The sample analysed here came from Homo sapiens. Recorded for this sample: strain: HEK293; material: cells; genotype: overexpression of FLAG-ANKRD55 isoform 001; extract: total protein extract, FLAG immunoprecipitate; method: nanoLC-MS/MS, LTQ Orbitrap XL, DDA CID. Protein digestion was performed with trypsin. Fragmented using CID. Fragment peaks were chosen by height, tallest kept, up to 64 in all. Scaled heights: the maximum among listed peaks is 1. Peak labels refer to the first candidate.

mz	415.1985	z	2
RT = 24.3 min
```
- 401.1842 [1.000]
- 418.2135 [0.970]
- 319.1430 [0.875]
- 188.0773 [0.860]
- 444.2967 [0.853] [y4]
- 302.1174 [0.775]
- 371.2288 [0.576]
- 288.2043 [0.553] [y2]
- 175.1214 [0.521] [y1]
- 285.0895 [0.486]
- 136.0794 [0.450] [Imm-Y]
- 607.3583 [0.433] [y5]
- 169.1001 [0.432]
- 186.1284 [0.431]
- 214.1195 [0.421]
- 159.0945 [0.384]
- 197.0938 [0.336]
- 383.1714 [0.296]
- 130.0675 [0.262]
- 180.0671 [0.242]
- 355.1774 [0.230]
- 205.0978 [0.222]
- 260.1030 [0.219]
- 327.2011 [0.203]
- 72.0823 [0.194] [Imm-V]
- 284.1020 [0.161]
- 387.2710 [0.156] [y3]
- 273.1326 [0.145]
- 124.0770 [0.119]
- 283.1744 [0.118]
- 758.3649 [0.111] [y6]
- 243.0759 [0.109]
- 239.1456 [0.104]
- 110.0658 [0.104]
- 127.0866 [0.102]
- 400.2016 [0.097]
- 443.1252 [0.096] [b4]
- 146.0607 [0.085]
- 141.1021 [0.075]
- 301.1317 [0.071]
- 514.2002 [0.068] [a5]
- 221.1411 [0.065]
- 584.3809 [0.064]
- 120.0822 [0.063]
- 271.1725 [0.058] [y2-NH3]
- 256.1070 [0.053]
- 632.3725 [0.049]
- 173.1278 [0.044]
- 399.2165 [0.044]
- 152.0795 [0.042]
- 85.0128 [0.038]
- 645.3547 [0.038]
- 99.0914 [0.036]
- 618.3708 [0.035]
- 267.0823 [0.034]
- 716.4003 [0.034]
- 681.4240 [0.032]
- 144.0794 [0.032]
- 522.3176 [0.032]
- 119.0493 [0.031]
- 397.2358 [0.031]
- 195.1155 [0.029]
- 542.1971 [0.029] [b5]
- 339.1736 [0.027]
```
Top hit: AC(+47.98)YGVLR [90%]
PTMs: trioxidation on C2
Molecular formula: C34H56N10O12S
Error: +3.0 ppm
Intensity explained: 24%
Backbone bonds with an ion: 6 of 6
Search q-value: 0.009
Protein: Small ribosomal subunit protein uS3 (RPS3, P23396)
Protein positions: 118-124
Stretches of unproven order: none